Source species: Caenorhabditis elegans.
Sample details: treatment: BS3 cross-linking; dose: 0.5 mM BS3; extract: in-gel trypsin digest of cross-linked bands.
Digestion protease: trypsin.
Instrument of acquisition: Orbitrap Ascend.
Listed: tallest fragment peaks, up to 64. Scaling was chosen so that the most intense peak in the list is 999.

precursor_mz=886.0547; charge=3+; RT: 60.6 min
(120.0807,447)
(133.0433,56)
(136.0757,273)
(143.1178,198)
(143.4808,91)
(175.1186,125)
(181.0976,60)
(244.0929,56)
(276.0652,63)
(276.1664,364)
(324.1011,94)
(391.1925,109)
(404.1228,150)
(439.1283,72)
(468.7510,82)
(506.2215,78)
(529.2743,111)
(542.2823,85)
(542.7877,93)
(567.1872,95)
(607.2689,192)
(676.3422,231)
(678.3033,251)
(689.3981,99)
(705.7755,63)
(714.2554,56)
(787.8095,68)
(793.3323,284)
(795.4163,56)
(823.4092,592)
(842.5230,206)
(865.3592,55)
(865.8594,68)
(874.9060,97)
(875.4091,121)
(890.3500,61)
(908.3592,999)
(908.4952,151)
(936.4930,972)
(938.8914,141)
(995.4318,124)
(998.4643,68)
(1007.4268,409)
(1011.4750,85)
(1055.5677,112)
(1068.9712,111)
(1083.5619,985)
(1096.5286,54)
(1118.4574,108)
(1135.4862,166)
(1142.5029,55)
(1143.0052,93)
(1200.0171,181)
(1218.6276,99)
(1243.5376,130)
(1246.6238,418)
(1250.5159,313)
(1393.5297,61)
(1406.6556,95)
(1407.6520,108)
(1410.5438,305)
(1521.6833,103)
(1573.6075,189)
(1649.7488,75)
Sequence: RISD(cam)FFLFYC(cam)DQVDDATDDTR
Est. probability: 50%
Could also be: (cam)-RISDFFLFYC(cam)DQVDDATDDTR (confidence 20%)
Same sequence; the site is what is uncertain.
Measured neutral mass: 2655.142 Da
Fragment assignments (first sequence): 120.0807 [Imm-F], 133.0433 [Imm-C(cam)], 136.0757 [Imm-Y], 175.1186 [y1+], 244.0929 [DQ internal], 276.0652 [C(cam)D internal], 276.1664 [y2+], 324.1011 [YC(cam) internal], 391.1925 [y3+], 404.1228 [C(cam)DQ internal], 439.1283 [YC(cam)D internal], 468.7510 [b7++], 506.2215 [y4+], 529.2743 [b4+], 542.2823 [b8++], 542.7877 [b8++ 13C], 567.1872 [YC(cam)DQ internal], 607.2689 [y5+], 676.3422 [b5+], 678.3033 [y6+], 705.7755 [y12++], 793.3323 [y7+], 795.4163 [a6+], 823.4092 [b6+], 874.9060 [b13++], 875.4091 [b13++ 13C], 890.3500 [y8-H2O+], 908.3592 [y8+], 908.4952 [a7+], 936.4930 [b7+], 1007.4268 [y9+], 1055.5677 [a8+], 1083.5619 [b8+], 1118.4574 [y10-NH3+], 1135.4862 [y10+], 1218.6276 [a9+], 1246.6238 [b9+], 1250.5159 [y11+], 1393.5297 [y12-NH3+], 1406.6556 [b10+], 1407.6520 [b10+ 13C], 1410.5438 [y12+], 1521.6833 [b11+], 1573.6075 [y13+], 1649.7488 [b12+]